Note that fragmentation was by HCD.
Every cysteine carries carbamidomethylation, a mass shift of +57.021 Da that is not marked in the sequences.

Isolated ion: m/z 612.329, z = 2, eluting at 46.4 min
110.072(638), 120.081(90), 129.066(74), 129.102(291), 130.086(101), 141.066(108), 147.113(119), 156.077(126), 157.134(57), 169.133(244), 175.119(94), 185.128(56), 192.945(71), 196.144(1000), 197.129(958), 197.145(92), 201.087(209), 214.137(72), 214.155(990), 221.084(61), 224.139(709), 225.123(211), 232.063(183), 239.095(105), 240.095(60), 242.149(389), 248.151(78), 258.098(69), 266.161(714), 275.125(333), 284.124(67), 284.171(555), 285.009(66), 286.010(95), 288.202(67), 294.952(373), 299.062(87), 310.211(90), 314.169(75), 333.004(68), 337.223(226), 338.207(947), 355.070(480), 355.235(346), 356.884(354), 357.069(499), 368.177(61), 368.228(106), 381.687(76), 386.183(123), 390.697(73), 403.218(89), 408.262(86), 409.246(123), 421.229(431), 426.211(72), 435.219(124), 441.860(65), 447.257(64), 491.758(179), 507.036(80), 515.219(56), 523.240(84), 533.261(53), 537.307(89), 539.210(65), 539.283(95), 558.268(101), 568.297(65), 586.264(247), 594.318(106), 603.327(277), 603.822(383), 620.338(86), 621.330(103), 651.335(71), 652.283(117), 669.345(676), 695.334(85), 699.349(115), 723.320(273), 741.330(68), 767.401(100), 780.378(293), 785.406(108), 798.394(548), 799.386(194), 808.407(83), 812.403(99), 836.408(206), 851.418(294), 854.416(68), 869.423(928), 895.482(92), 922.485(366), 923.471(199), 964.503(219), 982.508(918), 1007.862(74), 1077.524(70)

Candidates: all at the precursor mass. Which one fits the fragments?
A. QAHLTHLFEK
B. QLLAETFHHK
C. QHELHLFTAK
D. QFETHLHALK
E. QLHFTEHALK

B: QLLAETFHHK.

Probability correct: 0.99
Annotation: a2 = 214.16, b3-NH3 = 338.21, y7 = 869.42, y8 = 982.51, y2-H2O = 266.16, b2-H2O = 224.14, y5 = 669.35, H immonium = 110.07, y2 = 284.17, y6 = 798.39, y3 = 421.23, b2 = 242.15, p-NH3++ = 603.82, b8-H2O = 922.49, b3 = 355.24, internal-HH = 275.13, y7-H2O = 851.42, y6-H2O = 780.38, y1-H2O = 129.10, p-H2O++ = 603.33, b3-H2O = 337.22, y8-H2O = 964.50, b2-NH3 = 225.12, internal-AE = 201.09, y8++ = 491.76, y7++ = 435.22, internal-TFH = 386.18, b4-NH3 = 409.25, y1 = 147.11, y1-NH3 = 130.09, F immonium = 120.08, b5-H2O = 537.31, y3-H2O = 403.22, b4-H2O = 408.26, internal-TFHH = 523.24, internal-LAE = 314.17, y6-H2O++ = 390.70, y7-H2O++ = 426.21, y5-H2O = 651.34, y4 = 568.30, internal-LA-CO = 157.13, internal-LA = 185.13